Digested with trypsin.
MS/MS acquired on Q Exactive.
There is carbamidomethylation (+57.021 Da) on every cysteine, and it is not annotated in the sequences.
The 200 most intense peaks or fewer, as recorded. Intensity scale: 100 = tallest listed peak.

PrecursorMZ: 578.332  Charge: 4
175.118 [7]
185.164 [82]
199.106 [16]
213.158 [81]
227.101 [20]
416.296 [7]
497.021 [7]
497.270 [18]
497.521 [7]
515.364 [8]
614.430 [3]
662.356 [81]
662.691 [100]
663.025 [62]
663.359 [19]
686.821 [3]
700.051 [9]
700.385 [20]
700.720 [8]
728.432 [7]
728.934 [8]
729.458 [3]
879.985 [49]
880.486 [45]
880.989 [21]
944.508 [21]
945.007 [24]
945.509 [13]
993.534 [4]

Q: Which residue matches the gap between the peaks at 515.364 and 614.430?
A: Gap: 99.066 | Match: valine (V) | Residue mass: 99.068

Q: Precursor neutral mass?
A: 2309.299 Da, calculated as (m/z − 1.00728) × 4.

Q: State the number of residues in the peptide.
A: Residues: 21.

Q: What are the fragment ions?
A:
mz,ion
175.118,y(1)+
416.296,y(3)+
515.364,y(4)+
614.430,y(5)+
729.458,y(6)+
728.432,y(13)++
879.985,y(16)++
944.508,y(17)++
662.356,y(18)+++
497.021,y(18)++++
700.051,y(19)+++
213.158,b(2)+
185.164,a(2)+
199.106,int PE-CO
227.101,int PE
662.691,y(18)+++ isotope
663.025,y(18)+++ 2nd isotope
663.359,y(18)+++ 3rd isotope
700.385,y(19)+++ isotope
700.720,y(19)+++ 2nd isotope
728.934,y(13)++ isotope
880.486,y(16)++ isotope
880.989,y(16)++ 2nd isotope
945.007,y(17)++ isotope
945.509,y(17)++ 2nd isotope

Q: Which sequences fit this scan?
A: IVLPESTDDRVLTAADVVLKR
Match confidence: 99%